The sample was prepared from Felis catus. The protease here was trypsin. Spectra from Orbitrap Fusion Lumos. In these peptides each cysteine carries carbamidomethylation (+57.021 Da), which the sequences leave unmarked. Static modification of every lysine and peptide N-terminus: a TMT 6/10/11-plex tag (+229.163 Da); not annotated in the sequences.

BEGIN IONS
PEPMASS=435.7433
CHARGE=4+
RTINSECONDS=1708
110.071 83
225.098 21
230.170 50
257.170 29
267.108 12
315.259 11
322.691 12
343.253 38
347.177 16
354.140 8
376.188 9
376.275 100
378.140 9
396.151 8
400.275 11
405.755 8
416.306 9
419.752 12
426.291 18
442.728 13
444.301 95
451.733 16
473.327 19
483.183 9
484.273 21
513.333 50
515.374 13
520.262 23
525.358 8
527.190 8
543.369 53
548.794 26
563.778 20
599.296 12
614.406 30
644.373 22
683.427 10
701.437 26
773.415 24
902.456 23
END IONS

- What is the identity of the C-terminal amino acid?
  It is lysine (K).

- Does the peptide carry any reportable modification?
  No modifications to list.

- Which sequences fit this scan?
  LTVASHEEMHK
Assignment confidence: 0.99

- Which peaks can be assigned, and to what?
  376.275 is y(1)+, 513.333 is y(2)+, 257.170 is y(2)++, 644.373 is y(3)+, 322.691 is y(3)++, 773.415 is y(4)+, 902.456 is y(5)+, 451.733 is y(5)++, 520.262 is y(6)++, 347.177 is y(6)+++, 563.778 is y(7)++, 376.188 is y(7)+++, 599.296 is y(8)++, 343.253 is b(1)+, 444.301 is b(2)+, 543.369 is b(3)+, 614.406 is b(4)+, 701.437 is b(5)+, 419.752 is b(6)++, 484.273 is b(7)++, 548.794 is b(8)++, 442.728 is y(5)-H2O++, 426.291 is b(2)-H2O+, 525.358 is b(3)-H2O+, 683.427 is b(5)-H2O+, 315.259 is a(1)+, 416.306 is a(2)+, 515.374 is a(3)+, 225.098 is int(SH), 267.108 is int(HE), 354.140 is int(SHE), 378.140 is int(HEE-H2O), 396.151 is int(HEE), 483.183 is int(SHEE), 527.190 is int(HEEM), 110.071 is Imm-H, 230.170 is cleaved tag